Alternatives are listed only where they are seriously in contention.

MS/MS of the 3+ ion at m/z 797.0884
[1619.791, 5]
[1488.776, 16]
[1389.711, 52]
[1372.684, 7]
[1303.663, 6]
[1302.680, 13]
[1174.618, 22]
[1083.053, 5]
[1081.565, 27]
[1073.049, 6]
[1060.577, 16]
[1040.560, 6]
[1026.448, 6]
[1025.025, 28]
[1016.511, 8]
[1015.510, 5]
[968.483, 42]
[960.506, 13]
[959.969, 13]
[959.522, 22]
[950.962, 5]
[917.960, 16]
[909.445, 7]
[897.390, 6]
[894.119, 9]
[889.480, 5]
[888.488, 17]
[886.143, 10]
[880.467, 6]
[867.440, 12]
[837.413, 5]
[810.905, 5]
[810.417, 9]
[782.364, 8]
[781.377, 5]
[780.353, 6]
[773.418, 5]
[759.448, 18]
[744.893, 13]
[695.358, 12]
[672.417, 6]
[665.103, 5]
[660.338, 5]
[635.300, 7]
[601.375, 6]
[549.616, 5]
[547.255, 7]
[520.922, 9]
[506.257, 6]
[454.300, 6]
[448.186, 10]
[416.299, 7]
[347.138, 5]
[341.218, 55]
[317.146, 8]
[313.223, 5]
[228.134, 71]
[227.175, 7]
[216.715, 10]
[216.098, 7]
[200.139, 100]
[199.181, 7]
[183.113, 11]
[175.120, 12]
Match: NILITTNMVSQNTAESANALKR
Certainty: high
Could also be: none
Modified residues: none | Cleavages seen: 18 of 21 | Protein match: Transcription initiation factor TFIID subunit 9 (Taf9, Q8VI33) | Residues: 223-244 | Organism: Mus musculus | Order not shown by the fragments: N1-I2, N18-A19, L20-K21
Explained peaks:
| m/z | ion |
|---|---|
| 175.120 | y1 |
| 199.181 | int IL-CO |
| 200.139 | a2 |
| 216.098 | int TN |
| 227.175 | int IL |
| 228.134 | b2 |
| 313.223 | a3 |
| 317.146 | int TTN |
| 341.218 | b3 |
| 347.138 | int TNM |
| 416.299 | y3 |
| 448.186 | int TTNM |
| 454.300 | b4 |
| 601.375 | y5 |
| 672.417 | y6 |
| 695.358 | y13++ |
| 744.893 | y14++ |
| 759.448 | y7 |
| 810.417 | y15++ |
| 867.440 | y16++ |
| 888.488 | y8 |
| 909.445 | y17-NH3++ |
| 917.960 | y17++ |
| 959.522 | y9 |
| 959.969 | y18-NH3++ |
| 968.483 | y18++ |
| 1016.511 | y19-NH3++ |
| 1025.025 | y19++ |
| 1060.577 | y10 |
| 1073.049 | y20-NH3++ |
| 1081.565 | y20++ |
| 1174.618 | y11 |
| 1302.680 | y12 |
| 1372.684 | y13-NH3 |
| 1389.711 | y13 |
| 1488.776 | y14 |

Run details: The sample was prepared from Mus musculus. Sample conditions: strain: NRAS-mutated mouse melanoma cells; material: cultured melanoma cells; medium: HAM F-12 with 10% fetal bovine serum; extract: anti-ARAF immunoprecipitation, on-bead tryptic digest. The sample was digested using trypsin. Note that the data were acquired on Q Exactive HF-X with HCD fragmentation.